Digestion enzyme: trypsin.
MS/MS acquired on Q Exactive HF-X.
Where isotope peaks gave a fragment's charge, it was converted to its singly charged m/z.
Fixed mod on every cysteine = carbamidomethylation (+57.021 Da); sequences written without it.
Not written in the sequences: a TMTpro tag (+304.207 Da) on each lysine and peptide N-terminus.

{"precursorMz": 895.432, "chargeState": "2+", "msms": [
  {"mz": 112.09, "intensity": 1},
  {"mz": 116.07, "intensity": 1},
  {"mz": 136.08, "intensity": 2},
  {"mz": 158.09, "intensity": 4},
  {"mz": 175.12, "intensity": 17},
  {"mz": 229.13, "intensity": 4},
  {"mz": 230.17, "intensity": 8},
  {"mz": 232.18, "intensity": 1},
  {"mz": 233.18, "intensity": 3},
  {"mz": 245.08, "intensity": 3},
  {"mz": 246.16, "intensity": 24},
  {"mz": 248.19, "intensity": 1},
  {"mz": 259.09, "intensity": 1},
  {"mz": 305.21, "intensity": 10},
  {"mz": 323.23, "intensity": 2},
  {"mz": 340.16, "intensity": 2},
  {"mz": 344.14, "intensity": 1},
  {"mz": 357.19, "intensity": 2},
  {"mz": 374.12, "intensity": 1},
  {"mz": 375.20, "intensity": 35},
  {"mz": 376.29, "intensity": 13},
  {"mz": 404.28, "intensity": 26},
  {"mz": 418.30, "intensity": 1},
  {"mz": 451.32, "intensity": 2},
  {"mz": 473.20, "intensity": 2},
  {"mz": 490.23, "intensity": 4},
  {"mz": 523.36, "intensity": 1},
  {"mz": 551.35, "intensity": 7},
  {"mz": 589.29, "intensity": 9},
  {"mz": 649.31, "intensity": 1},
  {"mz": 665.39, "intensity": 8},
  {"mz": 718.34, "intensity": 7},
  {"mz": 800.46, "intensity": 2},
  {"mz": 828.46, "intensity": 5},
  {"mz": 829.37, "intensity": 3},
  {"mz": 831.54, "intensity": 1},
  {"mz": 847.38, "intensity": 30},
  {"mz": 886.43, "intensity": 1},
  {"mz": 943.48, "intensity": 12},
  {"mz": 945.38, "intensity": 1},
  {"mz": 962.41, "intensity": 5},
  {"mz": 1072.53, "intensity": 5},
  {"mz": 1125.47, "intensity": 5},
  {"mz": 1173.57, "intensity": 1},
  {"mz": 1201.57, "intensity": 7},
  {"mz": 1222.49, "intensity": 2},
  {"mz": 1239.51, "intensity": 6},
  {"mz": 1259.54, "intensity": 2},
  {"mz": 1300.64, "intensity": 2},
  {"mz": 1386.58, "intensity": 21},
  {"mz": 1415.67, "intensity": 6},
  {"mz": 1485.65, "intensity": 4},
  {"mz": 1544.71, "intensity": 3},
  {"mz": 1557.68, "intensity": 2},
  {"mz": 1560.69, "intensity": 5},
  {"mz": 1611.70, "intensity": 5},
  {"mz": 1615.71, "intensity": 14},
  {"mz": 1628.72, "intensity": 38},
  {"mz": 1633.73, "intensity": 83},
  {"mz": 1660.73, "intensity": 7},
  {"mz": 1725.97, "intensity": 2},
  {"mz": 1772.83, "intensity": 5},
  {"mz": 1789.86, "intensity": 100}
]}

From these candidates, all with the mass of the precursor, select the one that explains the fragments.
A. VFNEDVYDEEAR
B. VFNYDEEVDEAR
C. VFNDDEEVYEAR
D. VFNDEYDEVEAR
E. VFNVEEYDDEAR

VFNYDEEVDEAR, labeled B.

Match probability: 99%
Labelled peaks:
112.09: Imm-R-NH3
136.08: Imm-Y
158.09: y1-NH3
175.12: y1
229.13: y2-NH3
245.08: internal-DE
246.16: y2
259.09: internal-EE
305.21: cleaved tag
344.14: internal-EVD
357.19: y3-H2O
374.12: internal-DEE
375.20: y3
376.29: a1
404.28: b1
473.20: y4-NH3
490.23: y4
523.36: a2
551.35: b2
589.29: y5
665.39: b3
718.34: y6
800.46: a4
828.46: b4
829.37: y7-H2O
847.38: y7
886.43: precursor-H2O++
943.48: b5
945.38: y8-NH3
962.41: y8
1072.53: b6
1125.47: y9
1173.57: a7
1201.57: b7
1222.49: y10-NH3
1239.51: y10
1300.64: b8
1386.58: y11
1415.67: b9
1544.71: b10
1789.86: precursor